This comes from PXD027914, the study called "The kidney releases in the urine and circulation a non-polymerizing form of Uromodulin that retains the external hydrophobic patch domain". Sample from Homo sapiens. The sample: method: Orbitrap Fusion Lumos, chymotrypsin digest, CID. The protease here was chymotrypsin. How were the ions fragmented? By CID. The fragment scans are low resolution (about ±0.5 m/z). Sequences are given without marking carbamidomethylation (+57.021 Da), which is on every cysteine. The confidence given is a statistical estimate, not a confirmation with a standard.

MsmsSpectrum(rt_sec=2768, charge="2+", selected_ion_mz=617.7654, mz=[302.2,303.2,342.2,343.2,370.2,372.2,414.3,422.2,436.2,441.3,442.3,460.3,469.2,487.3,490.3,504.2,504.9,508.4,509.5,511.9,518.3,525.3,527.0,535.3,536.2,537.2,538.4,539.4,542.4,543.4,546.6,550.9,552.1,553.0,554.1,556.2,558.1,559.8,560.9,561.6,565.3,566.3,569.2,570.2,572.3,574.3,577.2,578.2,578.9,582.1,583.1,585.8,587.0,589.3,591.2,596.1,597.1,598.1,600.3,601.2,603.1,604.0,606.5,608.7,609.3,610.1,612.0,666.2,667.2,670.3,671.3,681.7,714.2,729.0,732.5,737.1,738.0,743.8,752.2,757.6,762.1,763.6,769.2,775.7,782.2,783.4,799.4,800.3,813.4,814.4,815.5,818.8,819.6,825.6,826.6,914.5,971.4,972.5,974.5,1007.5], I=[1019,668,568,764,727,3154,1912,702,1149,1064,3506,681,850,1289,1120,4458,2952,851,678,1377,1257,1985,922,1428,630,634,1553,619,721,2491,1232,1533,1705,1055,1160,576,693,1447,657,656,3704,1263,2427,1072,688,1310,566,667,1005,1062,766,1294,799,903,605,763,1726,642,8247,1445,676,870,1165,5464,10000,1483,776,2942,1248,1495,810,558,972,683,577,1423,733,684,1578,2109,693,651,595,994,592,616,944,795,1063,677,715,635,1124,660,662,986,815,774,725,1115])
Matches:
1. SGNYFTETAGTS [fair]
Fragment assignments:
  436.2 y(5)
  565.3 y(6)
  666.2 y(7)
  813.4 y(8)
  422.2 b(4)
  569.2 b(5)
  670.3 b(6)
  799.4 b(7)
  971.4 b(9)
  552.1 b(5)-NH3
  608.7 parent-H2O++
  566.3 y(6) isotope
  570.2 b(5) isotope
  667.2 y(7) isotope
  671.3 b(6) isotope
  814.4 y(8) isotope